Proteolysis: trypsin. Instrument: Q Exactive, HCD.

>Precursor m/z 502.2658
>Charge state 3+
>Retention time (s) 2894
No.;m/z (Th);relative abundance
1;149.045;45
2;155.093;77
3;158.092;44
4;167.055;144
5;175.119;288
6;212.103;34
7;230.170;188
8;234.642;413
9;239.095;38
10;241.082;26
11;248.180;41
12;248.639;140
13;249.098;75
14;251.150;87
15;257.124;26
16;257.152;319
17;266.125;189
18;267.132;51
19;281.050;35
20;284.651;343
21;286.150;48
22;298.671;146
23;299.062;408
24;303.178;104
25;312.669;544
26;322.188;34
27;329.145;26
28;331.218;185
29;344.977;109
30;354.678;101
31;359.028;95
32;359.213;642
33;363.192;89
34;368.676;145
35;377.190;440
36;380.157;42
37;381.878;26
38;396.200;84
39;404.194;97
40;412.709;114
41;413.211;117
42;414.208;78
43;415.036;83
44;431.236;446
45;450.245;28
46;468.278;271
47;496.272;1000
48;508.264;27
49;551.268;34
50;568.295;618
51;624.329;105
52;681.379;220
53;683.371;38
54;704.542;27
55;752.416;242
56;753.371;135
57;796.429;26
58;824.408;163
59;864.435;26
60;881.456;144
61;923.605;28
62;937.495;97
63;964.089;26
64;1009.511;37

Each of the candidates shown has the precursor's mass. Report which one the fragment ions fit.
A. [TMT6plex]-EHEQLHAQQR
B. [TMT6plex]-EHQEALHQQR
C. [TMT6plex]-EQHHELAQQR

Option B. Tally of matched b and y ions: 10 for A, 19 for B and 7 for C.

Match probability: 99%
Annotation:
mz,ion
175.119,y1
303.178,y2
431.236,y3
568.295,y4
284.651,y4²⁺
681.379,y5
752.416,y6
881.456,y7
1009.511,y8
359.213,b1
496.272,b2
248.639,b2²⁺
624.329,b3
312.669,b3²⁺
753.371,b4
377.190,b4²⁺
824.408,b5
412.709,b5²⁺
937.495,b6
158.092,y1-NH3
286.150,y2-NH3
414.208,y3-NH3
551.268,y4-NH3
864.435,y7-NH3
368.676,b4-NH3²⁺
404.194,b5-NH3²⁺
331.218,a1
468.278,a2
251.150,internal-LH
257.124,internal-QQ
266.125,internal-HQ
322.188,internal-ALH
329.145,internal-QEA
450.245,internal-ALHQ
230.170,intact tag
413.211,b5²⁺ M+1